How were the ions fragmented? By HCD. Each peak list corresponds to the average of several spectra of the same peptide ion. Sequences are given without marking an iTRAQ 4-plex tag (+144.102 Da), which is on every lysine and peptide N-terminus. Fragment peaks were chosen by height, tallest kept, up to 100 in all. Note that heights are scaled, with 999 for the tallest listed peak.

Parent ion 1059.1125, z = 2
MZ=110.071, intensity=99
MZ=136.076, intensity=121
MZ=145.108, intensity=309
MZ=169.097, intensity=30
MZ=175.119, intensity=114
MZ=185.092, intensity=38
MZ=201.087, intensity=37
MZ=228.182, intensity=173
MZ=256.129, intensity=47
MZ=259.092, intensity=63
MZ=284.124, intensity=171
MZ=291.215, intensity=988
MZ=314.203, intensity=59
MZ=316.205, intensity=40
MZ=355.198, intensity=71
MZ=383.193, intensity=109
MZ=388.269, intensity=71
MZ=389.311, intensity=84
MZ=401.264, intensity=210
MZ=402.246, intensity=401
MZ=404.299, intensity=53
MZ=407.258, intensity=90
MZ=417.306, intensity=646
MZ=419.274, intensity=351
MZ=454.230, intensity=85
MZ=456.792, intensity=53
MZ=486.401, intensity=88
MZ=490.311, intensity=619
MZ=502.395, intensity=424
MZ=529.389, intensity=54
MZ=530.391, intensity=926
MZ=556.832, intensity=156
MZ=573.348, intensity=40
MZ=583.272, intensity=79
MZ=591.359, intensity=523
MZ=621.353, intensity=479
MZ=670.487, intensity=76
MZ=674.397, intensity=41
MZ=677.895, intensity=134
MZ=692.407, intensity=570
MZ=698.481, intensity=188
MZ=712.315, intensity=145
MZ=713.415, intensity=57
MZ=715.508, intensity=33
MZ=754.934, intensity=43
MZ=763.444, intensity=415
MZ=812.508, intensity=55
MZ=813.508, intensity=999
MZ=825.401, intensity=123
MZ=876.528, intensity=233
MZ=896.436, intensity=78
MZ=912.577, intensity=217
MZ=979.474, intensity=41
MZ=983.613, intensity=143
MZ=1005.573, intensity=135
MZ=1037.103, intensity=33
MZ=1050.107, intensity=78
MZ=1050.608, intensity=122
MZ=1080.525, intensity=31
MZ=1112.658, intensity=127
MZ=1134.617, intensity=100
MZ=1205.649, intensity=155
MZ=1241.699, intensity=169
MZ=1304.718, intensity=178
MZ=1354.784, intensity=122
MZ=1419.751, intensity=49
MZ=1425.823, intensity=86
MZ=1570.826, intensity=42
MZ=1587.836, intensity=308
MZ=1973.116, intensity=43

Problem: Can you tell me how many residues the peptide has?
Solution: 16 residues in total.

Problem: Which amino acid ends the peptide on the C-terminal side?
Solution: Lysine, symbol K.

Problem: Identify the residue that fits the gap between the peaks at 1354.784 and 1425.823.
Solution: The spacing of 71.039 matches alanine (A), whose residue mass is 71.037.

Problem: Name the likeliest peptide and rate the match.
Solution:
1. KLPADVAEELATTAQK (confidence 0.99)

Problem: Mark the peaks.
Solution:
intact tag	145.11
internal-PA	169.10
internal-AE	201.09
internal-EE	259.09
internal-PAD	284.12
y1	291.22
internal-PADV	383.19
a1	389.31
y2-H2O	401.26
y2-NH3	402.25
b1	417.31
y2	419.27
internal-PADVA	454.23
y3	490.31
a2	502.40
b2	530.39
b8²⁺	556.83
y4-H2O	573.35
internal-PADVAE	583.27
y4	591.36
b9²⁺	621.35
a4	670.49
y5-H2O	674.40
b10²⁺	677.90
y5	692.41
b4	698.48
b11²⁺	713.42
b12-H2O²⁺	754.93
y6	763.44
b5	813.51
y7	876.53
b6	912.58
b7	983.61
y8	1005.57
parent-H2O²⁺	1050.11
parent-NH3²⁺	1050.61
b8	1112.66
y9	1134.62
y10	1205.65
b9	1241.70
y11	1304.72
b10	1354.78
y12	1419.75
b11	1425.82
y14	1587.84

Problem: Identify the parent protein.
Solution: Fructose-bisphosphate aldolase (FBPA, Q7KQL9), residues 13 to 28.

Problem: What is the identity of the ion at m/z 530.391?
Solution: The peak at m/z 530.391 is assigned to b2, which represents the first 2 residues (KL), charge 1+.

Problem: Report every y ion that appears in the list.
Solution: y1, y2, y3, y4, y5, y6, y7, y8, y9, y10, y11, y12 and y14.

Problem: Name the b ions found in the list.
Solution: b1, b2, b4, b5, b6, b7, b8, b9, b10 and b11.